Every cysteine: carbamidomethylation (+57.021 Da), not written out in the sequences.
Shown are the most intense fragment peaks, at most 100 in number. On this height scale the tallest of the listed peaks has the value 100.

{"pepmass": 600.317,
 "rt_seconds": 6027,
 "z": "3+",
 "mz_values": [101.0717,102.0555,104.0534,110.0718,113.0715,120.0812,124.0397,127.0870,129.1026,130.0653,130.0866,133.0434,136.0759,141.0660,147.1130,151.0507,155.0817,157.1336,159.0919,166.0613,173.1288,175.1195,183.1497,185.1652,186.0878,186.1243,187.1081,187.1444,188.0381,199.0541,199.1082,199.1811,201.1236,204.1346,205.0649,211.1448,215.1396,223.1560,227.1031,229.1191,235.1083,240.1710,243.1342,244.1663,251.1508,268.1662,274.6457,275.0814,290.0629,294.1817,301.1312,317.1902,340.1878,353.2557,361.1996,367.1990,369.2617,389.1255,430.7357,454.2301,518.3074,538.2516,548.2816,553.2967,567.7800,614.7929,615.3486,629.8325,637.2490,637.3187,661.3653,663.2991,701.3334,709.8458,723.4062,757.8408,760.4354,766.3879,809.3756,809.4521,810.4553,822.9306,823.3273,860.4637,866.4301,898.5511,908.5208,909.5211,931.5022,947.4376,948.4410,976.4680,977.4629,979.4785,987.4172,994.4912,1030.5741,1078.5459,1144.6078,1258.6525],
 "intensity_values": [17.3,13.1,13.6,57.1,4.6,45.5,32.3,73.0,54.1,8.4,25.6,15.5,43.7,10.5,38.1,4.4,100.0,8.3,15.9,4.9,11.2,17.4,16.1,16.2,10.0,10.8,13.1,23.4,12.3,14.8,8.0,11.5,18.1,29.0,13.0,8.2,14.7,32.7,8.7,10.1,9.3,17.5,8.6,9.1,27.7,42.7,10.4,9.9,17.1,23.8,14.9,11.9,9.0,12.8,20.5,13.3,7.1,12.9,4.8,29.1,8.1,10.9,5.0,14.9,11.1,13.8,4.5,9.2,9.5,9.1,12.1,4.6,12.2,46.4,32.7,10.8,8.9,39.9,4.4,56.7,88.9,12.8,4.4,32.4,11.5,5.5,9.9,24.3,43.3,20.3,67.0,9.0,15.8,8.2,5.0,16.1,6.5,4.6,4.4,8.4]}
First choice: GPLLCNNVAHGIVSYGK
Reliability: 99%
Modified residues: only the fixed ones; Chemical formula: C79H127N23O23S; Organism: Homo sapiens; Stretches of unproven order: G1-P2, G11-I12
Assigned peaks: 155.0817 (b2), 127.0870 (a2), 110.0718 (imm. H), 129.1026 (y1-18), 709.8458 (y13^2), 136.0759 (imm. Y), 931.5022 (y9), 268.1662 (b3), 766.3879 (y14^2), 147.1130 (y1), 723.4062 (y7), 860.4637 (y8), 454.2301 (y4), 204.1346 (y2), 130.0866 (y1-17), 240.1710 (a3), 133.0434 (imm. C(cam)), 553.2967 (y5), 367.1990 (y3), 187.1081 (y2-17), 389.1255 (CNN internal), 822.9306 (y15^2), 701.3334 (y13-17^2), 186.1243 (y2-18), 629.8325 (y12^2), 637.3187 (b6-18), 1258.6525 (y12), 1030.5741 (y10), 430.7357 (y8^2), 1144.6078 (y11)

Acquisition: The specimen is from Homo sapiens. Sample details: material: stimulated saliva; extract: LysC and trypsin digest; method: nano-LC C18 reversed phase, Q Exactive HF, top12 DDA HCD. How were the ions fragmented? By HCD.